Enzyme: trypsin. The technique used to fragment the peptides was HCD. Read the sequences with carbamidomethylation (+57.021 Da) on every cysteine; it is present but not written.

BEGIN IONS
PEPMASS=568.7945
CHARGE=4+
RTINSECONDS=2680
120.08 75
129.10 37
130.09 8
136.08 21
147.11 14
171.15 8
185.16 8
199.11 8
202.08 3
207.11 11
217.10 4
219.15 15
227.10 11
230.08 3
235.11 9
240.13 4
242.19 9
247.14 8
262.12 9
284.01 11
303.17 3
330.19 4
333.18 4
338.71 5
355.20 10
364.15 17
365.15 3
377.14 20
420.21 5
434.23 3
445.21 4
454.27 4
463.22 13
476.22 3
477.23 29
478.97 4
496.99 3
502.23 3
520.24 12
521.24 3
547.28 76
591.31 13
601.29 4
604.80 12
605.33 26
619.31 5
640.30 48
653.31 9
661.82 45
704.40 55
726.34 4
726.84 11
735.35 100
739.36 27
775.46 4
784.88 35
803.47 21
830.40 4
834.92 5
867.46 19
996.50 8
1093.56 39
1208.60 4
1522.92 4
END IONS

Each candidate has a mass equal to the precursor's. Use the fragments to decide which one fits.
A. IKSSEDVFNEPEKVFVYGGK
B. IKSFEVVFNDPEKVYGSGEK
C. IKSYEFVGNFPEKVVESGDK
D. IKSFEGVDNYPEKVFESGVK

The answer is IKSFEVVFNDPEKVYGSGEK, option B.

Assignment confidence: 99%
Annotated peaks: 120.08 = imm F; 129.10 = y1-H2O; 130.09 = y1-NH3; 136.08 = imm Y; 147.11 = y1; 199.11 = internal PE-CO; 202.08 = internal GSG; 207.11 = internal SF-CO; 217.10 = internal SF-H2O; 219.15 = internal VF-CO; 227.10 = internal PE; 230.08 = internal ND; 235.11 = internal SF; 242.19 = b2; 247.14 = internal VF; 262.12 = internal FN; 303.17 = b5++; 333.18 = y3; 355.20 = internal PEK; 364.15 = internal SFE; 377.14 = internal FND; 420.21 = y4; 434.23 = y8++; 454.27 = internal PEKV; 463.22 = internal SFEV; 476.22 = internal VFND; 477.23 = y5; 547.28 = y10++; 604.80 = y11++; 605.33 = b5; 640.30 = y6; 653.31 = y12-NH3++; 661.82 = y12++; 704.40 = b6; 726.34 = y13-H2O++; 726.84 = y13-NH3++; 735.35 = y13++; 739.36 = y7; 784.88 = y14++; 803.47 = b7; 867.46 = y8; 996.50 = y9; 1093.56 = y10